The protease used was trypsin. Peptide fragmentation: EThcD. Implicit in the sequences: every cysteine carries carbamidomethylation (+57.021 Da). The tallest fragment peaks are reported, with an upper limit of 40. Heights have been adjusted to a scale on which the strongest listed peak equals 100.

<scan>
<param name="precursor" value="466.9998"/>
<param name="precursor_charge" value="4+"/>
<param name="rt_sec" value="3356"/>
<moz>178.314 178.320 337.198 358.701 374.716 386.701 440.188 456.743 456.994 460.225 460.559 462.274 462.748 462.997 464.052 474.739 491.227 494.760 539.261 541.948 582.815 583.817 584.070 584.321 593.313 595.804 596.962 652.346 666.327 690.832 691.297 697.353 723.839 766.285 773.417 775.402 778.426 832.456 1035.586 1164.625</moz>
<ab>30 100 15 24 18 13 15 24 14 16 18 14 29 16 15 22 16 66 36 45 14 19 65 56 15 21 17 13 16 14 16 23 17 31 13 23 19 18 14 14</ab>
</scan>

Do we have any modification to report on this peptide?
Nope.

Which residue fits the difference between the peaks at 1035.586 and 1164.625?
Measured gap 129.039 versus residue mass 129.043: a match to glutamate (E).

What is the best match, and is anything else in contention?
#1 YRLEILETEDNRVSK (prob. 99%)

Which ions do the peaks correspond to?
474.739 y8++
539.261 y9++
595.804 y10++
652.346 y11++
773.417 y13++
337.198 c2+
1035.586 c8+
1164.625 c9+
582.815 c9++
697.353 c11++
775.402 c12++
462.748 prec-NH3++++
462.997 prec-NH3++++ 13C

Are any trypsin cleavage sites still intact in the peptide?
Cleavage did not occur after R2 and R12; the total is 2.

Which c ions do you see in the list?
c2, c8, c9, c11 and c12.